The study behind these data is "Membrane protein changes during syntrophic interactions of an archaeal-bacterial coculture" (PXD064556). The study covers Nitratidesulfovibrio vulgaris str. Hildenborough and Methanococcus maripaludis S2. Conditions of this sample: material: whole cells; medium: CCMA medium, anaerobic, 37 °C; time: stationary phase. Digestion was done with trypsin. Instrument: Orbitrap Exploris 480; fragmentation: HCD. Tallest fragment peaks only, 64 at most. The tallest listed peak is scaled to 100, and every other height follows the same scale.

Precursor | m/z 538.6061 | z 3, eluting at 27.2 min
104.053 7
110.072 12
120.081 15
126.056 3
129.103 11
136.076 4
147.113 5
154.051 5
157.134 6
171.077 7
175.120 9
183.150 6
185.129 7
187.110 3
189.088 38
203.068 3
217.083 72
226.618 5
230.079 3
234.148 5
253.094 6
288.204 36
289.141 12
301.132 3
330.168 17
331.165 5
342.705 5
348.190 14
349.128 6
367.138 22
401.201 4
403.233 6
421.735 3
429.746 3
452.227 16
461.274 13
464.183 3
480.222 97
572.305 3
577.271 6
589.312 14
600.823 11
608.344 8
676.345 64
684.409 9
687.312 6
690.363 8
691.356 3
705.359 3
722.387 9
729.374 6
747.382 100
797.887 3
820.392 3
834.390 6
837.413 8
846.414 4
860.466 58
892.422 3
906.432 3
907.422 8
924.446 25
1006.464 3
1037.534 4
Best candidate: HDNIPLSDNFLNSK
Reliability: very high, 99%
Calculated mass: 1612.7845 Da
Mass error: +7.4 ppm
Intensity explained: 38%
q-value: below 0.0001
Source protein: Peptidase, M23/M37 family (DVU_1851, Q72AY9)
Location: 232-245
Species: Nitratidesulfovibrio vulgaris
Order taken from the database: H1-D2
Assignments:
104.053 7 ?
110.072 12 H immonium
120.081 15 F immonium
126.056 3 ?
129.103 11 y1-H2O
136.076 4 ?
147.113 5 y1
154.051 5 ?
157.134 6 ?
171.077 7 ?
175.120 9 ?
183.150 6 ?
185.129 7 ?
187.110 3 ?
189.088 38 ?
203.068 3 ?
217.083 72 ?
226.618 5 ?
230.079 3 ?
234.148 5 y2
253.094 6 b2
288.204 36 ?
289.141 12 b5++
301.132 3 ?
330.168 17 ?
331.165 5 y3-NH3
342.705 5 ?
348.190 14 y3
349.128 6 b3-H2O
367.138 22 b3
401.201 4 ?
403.233 6 ?
421.735 3 ?
429.746 3 ?
452.227 16 a4
461.274 13 y4
464.183 3 internal-SDNF
480.222 97 b4
572.305 3 ?
577.271 6 b5
589.312 14 ?
600.823 11 ?
608.344 8 y5
676.345 64 ?
684.409 9 ?
687.312 6 ?
690.363 8 b6
691.356 3 ?
705.359 3 y6-NH3
722.387 9 y6
729.374 6 ?
747.382 100 ?
797.887 3 ?
820.392 3 y7-NH3
834.390 6 ?
837.413 8 y7
846.414 4 ?
860.466 58 ?
892.422 3 b8
906.432 3 y8-H2O
907.422 8 y8-NH3
924.446 25 y8
1006.464 3 b9
1037.534 4 y9
Likely co-fragmented peptide: SEIASWDIR (2+, m/z 538.78): y1 175.120, b2 217.083, y2 288.204, b3 330.168, y3 403.233, y4 589.312, y5 676.345, y6 747.382, y7 860.466